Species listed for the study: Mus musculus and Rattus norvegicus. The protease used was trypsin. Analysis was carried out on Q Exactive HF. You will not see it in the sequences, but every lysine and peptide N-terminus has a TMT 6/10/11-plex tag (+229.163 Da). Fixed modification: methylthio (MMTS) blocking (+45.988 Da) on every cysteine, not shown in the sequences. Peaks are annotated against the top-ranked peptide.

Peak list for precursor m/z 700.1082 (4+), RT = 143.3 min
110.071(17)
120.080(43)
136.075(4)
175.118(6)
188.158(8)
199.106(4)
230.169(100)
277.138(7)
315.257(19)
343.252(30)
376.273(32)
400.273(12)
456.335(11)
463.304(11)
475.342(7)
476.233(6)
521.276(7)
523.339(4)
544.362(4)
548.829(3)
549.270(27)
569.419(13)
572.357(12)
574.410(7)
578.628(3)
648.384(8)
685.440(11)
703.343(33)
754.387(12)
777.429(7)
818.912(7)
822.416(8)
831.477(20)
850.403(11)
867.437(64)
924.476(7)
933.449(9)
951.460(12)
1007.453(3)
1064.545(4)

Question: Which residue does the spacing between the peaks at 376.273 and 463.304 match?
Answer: It works out to 87.031, which fits serine (S) (residue mass 87.032).

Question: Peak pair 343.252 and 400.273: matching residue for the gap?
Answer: Observed difference: 57.021. Matching residue: glycine (G). Residue mass: 57.021.

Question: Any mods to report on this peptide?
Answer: No.

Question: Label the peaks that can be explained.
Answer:
mz,ion
110.07,immonium H
120.08,immonium F
230.17,tag ion
315.26,a(1)
343.25,b(1)
376.27,y(1)
400.27,b(2)
463.30,y(2)
521.28,a(3)
549.27,b(3)
578.63,y(14)(3+)
648.38,y(5)
703.34,b(5)
754.39,y(12)(2+)
777.43,y(6)
818.91,y(13)(2+)
822.42,a(6)
850.40,b(6)
867.44,y(14)(2+)
933.45,b(7)-18
951.46,b(7)
1064.55,b(8)

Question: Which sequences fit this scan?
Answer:
1) LGCPGFTLPEHRPNPEEGGASK | 99%

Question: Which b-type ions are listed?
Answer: b1, b2, b3, b5, b6, b7 and b8.

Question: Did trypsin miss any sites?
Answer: No.

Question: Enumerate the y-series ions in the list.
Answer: y1, y2, y5, y6, y12, y13 and y14.